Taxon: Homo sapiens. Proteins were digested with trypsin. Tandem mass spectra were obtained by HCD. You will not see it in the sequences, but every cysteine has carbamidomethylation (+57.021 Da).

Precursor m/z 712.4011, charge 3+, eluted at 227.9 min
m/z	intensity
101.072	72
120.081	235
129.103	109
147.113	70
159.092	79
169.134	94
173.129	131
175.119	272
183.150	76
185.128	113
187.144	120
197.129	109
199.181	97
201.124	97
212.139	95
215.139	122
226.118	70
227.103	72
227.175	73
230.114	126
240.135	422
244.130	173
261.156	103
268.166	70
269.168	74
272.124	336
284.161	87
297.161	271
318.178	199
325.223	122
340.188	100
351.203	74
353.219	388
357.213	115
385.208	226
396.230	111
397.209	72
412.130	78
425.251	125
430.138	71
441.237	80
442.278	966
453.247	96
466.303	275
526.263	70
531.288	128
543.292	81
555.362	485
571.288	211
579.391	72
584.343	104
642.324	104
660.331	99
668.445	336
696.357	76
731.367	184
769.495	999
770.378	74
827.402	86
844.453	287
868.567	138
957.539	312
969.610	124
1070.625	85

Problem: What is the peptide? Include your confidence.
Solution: N[Deamidated]GVLWAQGPLETVTLLPVAR (secure, 99%)

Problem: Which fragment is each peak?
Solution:
175.119: y1 +R
442.278: y4 +PVA
555.362: y5 +L
668.445: y6 +L
769.495: y7 +T
868.567: y8 +V
969.610: y9 +T
272.124: b3 +N[Deamidated]GV
385.208: b4 +L
571.288: b5 +W
642.324: b6 +A
770.378: b7 +Q
827.402: b8 +G
425.251: y4-NH3
244.130: a3
357.213: a4
543.292: a5
169.134: int PV-CO
173.129: int TV-CO
187.144: int TL-CO
197.129: int PV
199.181: int LL-CO
201.124: int TV
215.139: int TL
227.175: int LL
268.166: int GPL
340.188: int PLE
397.209: int GPLE
441.237: int PLET
101.072: Imm-Q
159.092: Imm-W

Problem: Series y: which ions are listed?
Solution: y1, y4, y5, y6, y7, y8 and y9.

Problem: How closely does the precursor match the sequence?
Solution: m/z calculated: 712.4002. Resulting error: +1.3 ppm.